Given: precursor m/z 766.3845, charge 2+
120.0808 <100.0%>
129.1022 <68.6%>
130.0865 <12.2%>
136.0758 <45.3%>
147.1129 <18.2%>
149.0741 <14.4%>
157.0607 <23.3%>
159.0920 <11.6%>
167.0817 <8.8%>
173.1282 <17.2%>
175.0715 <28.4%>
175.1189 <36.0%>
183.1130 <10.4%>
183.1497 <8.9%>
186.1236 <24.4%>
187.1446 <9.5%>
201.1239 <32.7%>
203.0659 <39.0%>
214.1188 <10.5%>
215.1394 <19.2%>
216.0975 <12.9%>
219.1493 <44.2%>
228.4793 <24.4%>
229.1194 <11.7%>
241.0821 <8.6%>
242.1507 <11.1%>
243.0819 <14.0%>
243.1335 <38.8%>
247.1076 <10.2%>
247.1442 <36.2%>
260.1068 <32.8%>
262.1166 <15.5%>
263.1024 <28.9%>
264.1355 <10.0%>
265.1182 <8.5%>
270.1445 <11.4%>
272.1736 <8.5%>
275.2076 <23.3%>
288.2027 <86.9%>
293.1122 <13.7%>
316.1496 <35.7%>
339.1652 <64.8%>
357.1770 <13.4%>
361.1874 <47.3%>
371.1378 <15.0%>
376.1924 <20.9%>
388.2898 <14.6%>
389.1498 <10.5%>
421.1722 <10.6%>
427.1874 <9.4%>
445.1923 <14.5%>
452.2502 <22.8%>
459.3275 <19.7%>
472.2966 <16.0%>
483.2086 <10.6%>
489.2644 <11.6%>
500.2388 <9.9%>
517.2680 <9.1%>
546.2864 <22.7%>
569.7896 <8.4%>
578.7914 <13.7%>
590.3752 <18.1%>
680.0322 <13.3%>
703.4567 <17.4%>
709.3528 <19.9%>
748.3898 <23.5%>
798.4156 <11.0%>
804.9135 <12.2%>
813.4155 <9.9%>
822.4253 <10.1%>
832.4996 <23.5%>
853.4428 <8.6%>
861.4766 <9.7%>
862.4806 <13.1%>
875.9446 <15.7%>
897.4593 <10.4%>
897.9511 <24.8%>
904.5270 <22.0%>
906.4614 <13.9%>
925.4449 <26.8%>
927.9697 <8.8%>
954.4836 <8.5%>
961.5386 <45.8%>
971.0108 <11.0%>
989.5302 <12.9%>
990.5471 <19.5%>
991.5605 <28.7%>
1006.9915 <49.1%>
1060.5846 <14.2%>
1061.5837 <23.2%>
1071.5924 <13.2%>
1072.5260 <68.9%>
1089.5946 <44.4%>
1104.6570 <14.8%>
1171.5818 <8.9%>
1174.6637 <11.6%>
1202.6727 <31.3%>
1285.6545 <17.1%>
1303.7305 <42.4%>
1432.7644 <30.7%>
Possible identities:
- VFNVFCLYGNVEK, 0.99
Chemical formula: C72H106N16O19S
Mass error: +0.2 ppm
Backbone bonds with an ion: 7 of 12
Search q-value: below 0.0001
Protein match: Heterogeneous nuclear ribonucleoprotein L (HNRNPL, P14866)
Residues: 399-411
Assigned peaks: y1 = 147.1129; y4 = 489.2644; y5 = 546.2864; y6 = 709.3528; y8 = 925.4449; y10 = 1171.5818; b2 = 247.1442; b3 = 361.1874; y1-H2O = 129.1022; y1-NH3 = 130.0865; a2 = 219.1493; imm F = 120.0808; imm Y = 136.0758
Apparently also in the isolation window: SDLEMQYETLQEELMALKK (3+), giving b2 = 203.0659; y2 = 275.2076; b3 = 316.1496; y3 = 388.2898; b4 = 445.1923; y4 = 459.3275; y6 = 703.4567; y7 = 832.4996; y8 = 961.5386; y9 = 1089.5946; y11 = 1303.7305; y12 = 1432.7644

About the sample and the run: This one is from Homo sapiens. Sample conditions: strain: HEK-293T; material: nuclear extract; extract: mNeonGreen-Trap immunoprecipitation. Proteins were subjected to digestion with trypsin. Fragment spectra were generated by HCD and measured on Orbitrap Exploris 480.